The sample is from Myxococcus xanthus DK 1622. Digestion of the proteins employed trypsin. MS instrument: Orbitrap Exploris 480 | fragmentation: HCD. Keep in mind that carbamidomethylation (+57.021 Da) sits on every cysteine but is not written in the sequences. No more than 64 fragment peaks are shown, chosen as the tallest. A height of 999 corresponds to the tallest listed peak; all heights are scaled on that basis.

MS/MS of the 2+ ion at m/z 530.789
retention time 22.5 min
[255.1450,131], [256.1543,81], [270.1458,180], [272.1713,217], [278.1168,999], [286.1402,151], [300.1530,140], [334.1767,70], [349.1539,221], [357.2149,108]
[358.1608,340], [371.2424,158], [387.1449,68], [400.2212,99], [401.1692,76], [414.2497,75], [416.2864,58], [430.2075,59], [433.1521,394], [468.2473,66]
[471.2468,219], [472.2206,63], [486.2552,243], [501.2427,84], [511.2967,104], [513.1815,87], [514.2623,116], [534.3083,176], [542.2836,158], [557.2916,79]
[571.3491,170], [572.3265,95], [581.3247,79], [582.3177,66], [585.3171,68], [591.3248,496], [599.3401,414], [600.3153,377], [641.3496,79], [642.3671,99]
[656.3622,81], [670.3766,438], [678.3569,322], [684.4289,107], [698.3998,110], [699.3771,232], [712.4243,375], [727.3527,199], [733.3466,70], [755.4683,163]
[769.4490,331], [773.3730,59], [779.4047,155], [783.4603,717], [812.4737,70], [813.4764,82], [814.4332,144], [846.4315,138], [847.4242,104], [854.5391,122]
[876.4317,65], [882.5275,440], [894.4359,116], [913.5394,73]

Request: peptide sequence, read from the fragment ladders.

The 2+ precursor ion, m/z 530.789, has neutral mass 1059.563 Da.

b fragments, read from the N-terminus, starting with one proton (1.007):
b? 357.2149: +356.2076 = residues left unassigned
b? 486.2552: +129.0403 = E
b? 599.3401: +113.0849 = L/I
b? 712.4243: +113.0842 = L/I
b? 783.4603: +71.0360 = A
b? 882.5275: +99.0672 = V
(MH+ - H2O) less the final b ion: 160.03 = C(+57.02)

That gives <gap 356.2076>ELLAVC; these steps do not settle the rest. I and L are not distinguished.

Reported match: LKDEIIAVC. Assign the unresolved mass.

LKD accounts for the 356.2076 gap (calc. 356.206).
The peptide's calculated mass is 1059.563 Da.

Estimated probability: 99%
Peak annotations: 278.12 y2; 349.15 y3; 357.21 b3; 358.16 internal-DEI; 468.25 b4-H2O; 471.25 internal-DEII; 486.26 b4; 571.35 a5; 581.32 b5-H2O; 582.32 b5-NH3; 599.34 b5; 684.43 a6; 712.42 b6; 755.47 a7; 783.46 b7; 854.54 a8; 882.53 b8